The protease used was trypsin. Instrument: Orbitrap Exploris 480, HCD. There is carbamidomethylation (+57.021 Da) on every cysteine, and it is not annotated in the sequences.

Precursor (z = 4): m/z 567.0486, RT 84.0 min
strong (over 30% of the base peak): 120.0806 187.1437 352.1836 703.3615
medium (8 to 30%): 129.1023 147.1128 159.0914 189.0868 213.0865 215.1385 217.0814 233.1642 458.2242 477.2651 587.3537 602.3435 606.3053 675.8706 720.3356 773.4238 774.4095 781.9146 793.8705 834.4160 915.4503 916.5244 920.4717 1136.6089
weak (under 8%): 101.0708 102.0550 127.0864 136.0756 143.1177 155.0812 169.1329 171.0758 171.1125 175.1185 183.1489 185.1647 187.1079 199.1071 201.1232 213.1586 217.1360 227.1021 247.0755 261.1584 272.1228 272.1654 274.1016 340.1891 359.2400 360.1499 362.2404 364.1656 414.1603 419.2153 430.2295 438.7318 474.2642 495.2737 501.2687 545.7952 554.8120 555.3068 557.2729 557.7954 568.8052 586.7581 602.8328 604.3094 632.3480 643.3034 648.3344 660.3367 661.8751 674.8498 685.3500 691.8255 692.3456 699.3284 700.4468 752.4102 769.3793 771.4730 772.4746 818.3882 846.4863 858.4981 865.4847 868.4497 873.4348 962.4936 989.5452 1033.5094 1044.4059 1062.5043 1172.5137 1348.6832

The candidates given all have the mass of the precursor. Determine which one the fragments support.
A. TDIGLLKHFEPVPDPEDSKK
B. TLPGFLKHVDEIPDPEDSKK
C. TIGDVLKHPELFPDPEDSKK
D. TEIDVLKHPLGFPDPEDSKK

C. Matching the b and y ions to the spectrum gives 12 for A, 13 for B, 16 for C and 13 for D.

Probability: 99%
Fragment annotation: 102.0550 imm E, 120.0806 imm F, 129.1023 y1-H2O, 143.1177 internal-IG-CO, 147.1128 y1, 171.1125 internal-IG, 185.1647 internal-VL-CO, 187.1437 a2, 199.1071 internal-PE-CO, 213.0865 internal-PD, 213.1586 internal-VL, 215.1385 b2, 227.1021 internal-PE, 233.1642 internal-LF-CO, 261.1584 internal-LF, 272.1228 internal-GDV, 272.1654 b3, 340.1891 internal-PEL, 352.1836 y6 2+, 362.2404 y3, 458.2242 y8 2+, 477.2651 y4, 545.7952 b10 2+, 602.3435 b11 2+, 606.3053 y5, 675.8706 b12 2+, 685.3500 y6-H2O, 692.3456 y12-H2O 2+, 703.3615 y6, 781.9146 b14 2+, 818.3882 y7, 846.4863 b8-H2O, 915.4503 y8, 1062.5043 y9
Probable co-eluting peptide: SEGSAILDAIR/2 at m/z 566.30, with 175.1185 y1, 217.0814 b2, 274.1016 b3, 359.2400 y3, 474.2642 y4, 587.3537 y5, 771.4730 y7, 858.4981 y8